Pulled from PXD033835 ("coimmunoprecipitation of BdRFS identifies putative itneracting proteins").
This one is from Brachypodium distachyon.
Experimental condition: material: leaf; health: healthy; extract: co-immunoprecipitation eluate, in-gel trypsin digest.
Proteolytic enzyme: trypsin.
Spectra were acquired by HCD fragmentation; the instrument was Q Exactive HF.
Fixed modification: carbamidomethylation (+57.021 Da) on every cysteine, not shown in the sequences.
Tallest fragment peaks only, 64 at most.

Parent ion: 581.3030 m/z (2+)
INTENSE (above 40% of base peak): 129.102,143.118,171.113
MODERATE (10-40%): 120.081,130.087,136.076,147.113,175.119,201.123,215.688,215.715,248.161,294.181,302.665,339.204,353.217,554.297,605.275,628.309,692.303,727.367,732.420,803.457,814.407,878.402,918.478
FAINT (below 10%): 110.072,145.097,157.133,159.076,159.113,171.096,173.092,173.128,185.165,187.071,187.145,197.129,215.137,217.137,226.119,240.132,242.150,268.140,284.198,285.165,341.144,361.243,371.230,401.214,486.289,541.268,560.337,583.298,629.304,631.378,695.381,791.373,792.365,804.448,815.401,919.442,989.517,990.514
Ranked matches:
#1 GLLSVSGM[+15.9949]PQ[+0.9840]R 0.98
Modified residues: oxidation on M8 and deamidation on Q10; Chemical formula: C48H84N14O17S; Calculated mass: 1160.5860 Da; Precursor mass error: +4.7 ppm; Share of listed intensity explained: 40%; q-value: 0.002; Protein match: CobW C-terminal domain-containing protein (LOC100836558, I1IDJ6); Location: 379-389; Protein's organism: Brachypodium distachyon; Residues whose order the peaks leave open: G1-L2, G7-M8, P9-Q10
Ion assignments:
- y1, 175.12
- y3, 401.21
- y5, 605.28
- y6, 692.30
- y7, 791.37
- y8, 878.40
- b2, 171.11
- b3, 284.20
- b4, 371.23
- y6-64, 628.31
- y8-64, 814.41
- b4-18, 353.22
- a2, 143.12